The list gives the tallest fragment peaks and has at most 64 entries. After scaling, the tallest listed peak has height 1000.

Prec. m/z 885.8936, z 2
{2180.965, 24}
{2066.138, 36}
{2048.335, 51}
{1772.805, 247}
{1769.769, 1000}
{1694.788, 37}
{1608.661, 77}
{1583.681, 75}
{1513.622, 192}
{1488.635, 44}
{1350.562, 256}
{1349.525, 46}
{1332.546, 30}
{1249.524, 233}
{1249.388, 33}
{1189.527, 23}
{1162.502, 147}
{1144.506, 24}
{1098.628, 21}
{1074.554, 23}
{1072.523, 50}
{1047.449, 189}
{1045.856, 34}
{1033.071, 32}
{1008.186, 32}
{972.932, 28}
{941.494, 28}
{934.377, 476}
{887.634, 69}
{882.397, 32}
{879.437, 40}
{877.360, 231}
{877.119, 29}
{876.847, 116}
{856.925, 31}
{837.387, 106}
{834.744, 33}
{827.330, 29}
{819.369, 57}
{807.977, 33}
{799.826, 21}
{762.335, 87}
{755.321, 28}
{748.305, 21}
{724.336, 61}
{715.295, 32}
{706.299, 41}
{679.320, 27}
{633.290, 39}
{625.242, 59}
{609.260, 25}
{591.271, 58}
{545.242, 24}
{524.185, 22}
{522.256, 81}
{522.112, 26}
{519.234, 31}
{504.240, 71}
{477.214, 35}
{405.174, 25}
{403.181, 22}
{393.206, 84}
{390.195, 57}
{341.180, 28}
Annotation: 633.290 (y6), 762.335 (y7), 877.360 (y8), 934.377 (y9), 1047.449 (y10), 1162.502 (y11), 1249.524 (y12), 1350.562 (y13), 1513.622 (y14), 522.256 (b5), 837.387 (b8), 1144.506 (y11-H2O), 1332.546 (y13-H2O), 748.305 (y14-H2O++), 504.240 (b5-H2O), 591.271 (b6-H2O), 706.299 (b7-H2O), 819.369 (b8-H2O)
Best hit: VSAYTSDLGDENERASG 99%
Modifications: none | Formula: C71H111N21O32 | Calculated monoisotopic mass: 1769.7704 Da | Precursor error: +1.3 ppm | Share of listed intensity explained: 44% | Protein: Serine hydrolase RBBP9 (Rbbp9, O88851) | Protein positions: 96-112 | Residues whose order the peaks leave open: V1-A3, N12-G17

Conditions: The analysed material came from Mus musculus. No protease step here; the peptides were measured undigested. What were the spectra measured on? timsTOF Pro.